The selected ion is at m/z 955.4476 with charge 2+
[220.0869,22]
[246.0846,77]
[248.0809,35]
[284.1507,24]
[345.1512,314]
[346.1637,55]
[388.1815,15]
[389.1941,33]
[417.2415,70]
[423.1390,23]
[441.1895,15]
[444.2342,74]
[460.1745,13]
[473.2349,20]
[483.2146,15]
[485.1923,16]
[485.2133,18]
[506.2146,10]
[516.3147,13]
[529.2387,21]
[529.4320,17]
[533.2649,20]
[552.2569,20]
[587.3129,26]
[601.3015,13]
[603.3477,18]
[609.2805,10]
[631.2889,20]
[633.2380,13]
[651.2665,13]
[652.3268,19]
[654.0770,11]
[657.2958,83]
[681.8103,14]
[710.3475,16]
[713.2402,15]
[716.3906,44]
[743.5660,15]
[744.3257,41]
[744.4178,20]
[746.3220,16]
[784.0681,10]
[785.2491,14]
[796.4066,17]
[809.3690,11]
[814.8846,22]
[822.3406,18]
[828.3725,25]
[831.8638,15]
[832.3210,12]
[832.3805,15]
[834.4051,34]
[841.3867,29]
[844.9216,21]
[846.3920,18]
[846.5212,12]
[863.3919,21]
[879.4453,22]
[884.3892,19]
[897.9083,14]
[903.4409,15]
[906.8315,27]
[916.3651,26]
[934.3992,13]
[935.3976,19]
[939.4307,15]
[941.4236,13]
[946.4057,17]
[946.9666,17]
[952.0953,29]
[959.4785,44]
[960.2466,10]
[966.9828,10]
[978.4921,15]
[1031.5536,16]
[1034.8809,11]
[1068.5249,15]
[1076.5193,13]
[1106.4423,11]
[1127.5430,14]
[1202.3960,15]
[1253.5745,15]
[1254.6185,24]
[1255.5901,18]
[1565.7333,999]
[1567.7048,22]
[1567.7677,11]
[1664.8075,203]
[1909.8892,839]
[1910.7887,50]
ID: (cam)-GMVPSGASTGEYEAVELR
Assignment confidence: favoured
Precursor neutral mass: 1908.881 Da
Peak labels: b2 (246.0846); b3 (345.1512); y3 (417.2415); y4 (516.3147); b5 (529.2387); y9^2 (533.2649); b7 (657.2958); y6 (716.3906); b8 (744.3257); y7 (879.4453); b10-H2O (884.3892); y11 (1253.5745); y15 (1565.7333); y16 (1664.8075); prec (1909.8892)

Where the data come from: Enzymatic digestion was performed using trypsin.